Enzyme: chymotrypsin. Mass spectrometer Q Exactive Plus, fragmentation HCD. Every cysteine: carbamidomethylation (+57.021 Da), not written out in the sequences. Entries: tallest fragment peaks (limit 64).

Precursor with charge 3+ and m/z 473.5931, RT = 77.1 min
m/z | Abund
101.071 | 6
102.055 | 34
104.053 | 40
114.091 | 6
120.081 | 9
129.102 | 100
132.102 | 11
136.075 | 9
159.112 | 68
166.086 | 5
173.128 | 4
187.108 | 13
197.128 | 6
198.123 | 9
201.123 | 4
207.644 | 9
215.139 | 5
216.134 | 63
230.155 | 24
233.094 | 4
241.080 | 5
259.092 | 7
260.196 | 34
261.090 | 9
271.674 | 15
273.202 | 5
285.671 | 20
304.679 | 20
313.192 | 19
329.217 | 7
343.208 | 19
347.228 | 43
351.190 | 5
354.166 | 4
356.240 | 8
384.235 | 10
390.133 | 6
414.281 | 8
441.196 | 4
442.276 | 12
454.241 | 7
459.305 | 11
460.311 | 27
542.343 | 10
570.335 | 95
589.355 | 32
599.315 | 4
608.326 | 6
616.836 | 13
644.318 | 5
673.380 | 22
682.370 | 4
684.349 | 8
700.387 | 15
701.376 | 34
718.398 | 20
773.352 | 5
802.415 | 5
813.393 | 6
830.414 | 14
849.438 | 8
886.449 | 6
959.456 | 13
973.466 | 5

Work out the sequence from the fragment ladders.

The precursor sits at m/z 473.5931 with charge 3+, so the neutral mass is 1417.757 Da.

y ions read from the C-terminal end; the starting point is water plus a proton (19.018):
y1 132.102: +113.084 = L/I
y2 260.196: +128.094 = K
y3 347.228: +87.032 = S
y4 460.311: +113.083 = L/I
y5 589.355: +129.044 = E
y6 718.398: +129.043 = E
y7 849.438: +131.040 = M
The whole peptide (MH+) lies 569.33 above the last y ion, matching a stretch of undetermined residues

The b ions, taken from the N-terminus, build up from a proton (1.007):
b2 187.108: +186.101 = perhaps S + V (order unknown)
b3 343.208: +156.100 = R
b4 442.276: +99.068 = V
b5 570.335: +128.059 = Q
b6 701.376: +131.041 = M
b7 830.414: +129.038 = E
b8 959.456: +129.042 = E

From these steps alone: <gap 186.101>RVQMEELSKL. L = Leu or Ile.

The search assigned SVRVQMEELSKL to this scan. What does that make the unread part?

186.101 = SV (calculated 186.100)
The whole peptide comes to 1417.760 Da, against 1417.757 measured.

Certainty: very strong, 99%
Fragment annotation:
ion	m/z
y1	132.102
y2	260.196
y3	347.228
y4	460.311
y5	589.355
y6	718.398
y7	849.438
y10^2	616.836
b2	187.108
b3	343.208
b4	442.276
b5	570.335
b5^2	285.671
b6	701.376
b6^2	351.190
b7	830.414
b8	959.456
y1-H2O	114.091
y3-H2O	329.217
y6-H2O	700.387
y10-NH3^2	608.326
b6-NH3	684.349
b7-NH3	813.393
a2	159.112
a4	414.281
a5	542.343
a6	673.380
LS-CO internal	173.128
SK-H2O internal	198.123
LS internal	201.123
SK internal	216.134
ME-CO internal	233.094
EE-H2O internal	241.080
EE internal	259.092
ME internal	261.090
RVQ internal	384.235
MEE internal	390.133
immonium Q	101.071
immonium E	102.055
immonium M	104.053